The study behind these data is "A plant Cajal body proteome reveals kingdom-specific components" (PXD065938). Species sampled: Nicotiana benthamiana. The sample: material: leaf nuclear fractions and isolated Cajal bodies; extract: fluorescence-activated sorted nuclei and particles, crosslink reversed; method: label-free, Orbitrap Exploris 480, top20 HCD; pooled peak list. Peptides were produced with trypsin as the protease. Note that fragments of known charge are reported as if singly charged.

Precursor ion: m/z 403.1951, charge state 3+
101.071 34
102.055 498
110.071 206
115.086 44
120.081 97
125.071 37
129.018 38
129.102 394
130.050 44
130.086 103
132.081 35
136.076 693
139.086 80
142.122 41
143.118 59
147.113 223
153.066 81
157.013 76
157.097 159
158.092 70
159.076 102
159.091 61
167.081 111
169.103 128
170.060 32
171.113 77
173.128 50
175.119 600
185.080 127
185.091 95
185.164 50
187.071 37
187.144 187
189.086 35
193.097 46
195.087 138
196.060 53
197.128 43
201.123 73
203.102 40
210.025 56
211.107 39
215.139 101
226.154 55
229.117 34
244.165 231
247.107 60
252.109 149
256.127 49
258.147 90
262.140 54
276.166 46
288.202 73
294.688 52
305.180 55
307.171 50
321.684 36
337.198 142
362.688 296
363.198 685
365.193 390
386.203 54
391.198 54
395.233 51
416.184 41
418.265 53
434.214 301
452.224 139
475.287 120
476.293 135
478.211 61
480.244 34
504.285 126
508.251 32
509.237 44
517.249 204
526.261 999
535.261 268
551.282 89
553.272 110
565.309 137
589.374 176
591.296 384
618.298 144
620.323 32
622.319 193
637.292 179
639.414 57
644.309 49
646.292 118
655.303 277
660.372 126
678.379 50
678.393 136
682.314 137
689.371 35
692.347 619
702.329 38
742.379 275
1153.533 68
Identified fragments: [(526.261, "y4"), (136.076, "immonium Y"), (363.198, "y3"), (175.119, "y1"), (102.055, "immonium E"), (365.193, "b4"), (434.214, "b5-H2O"), (655.303, "y5"), (535.261, "b6-H2O"), (110.071, "immonium H"), (637.292, "y5-H2O"), (252.109, "b3"), (337.198, "a4"), (452.224, "b5"), (195.087, "b2"), (682.314, "b7"), (553.272, "b6"), (258.147, "internal GIS"), (158.092, "y1-NH3"), (276.166, "y2"), (509.237, "y4-NH3"), (508.251, "y4-H2O")]
Hits:
- HGGISTEYSTR	high
Theoretical neutral mass: 1206.5629 Da
Error: +0.5 ppm
Measured neutral mass: 1206.563 Da
Stretches of unproven order: H1-G2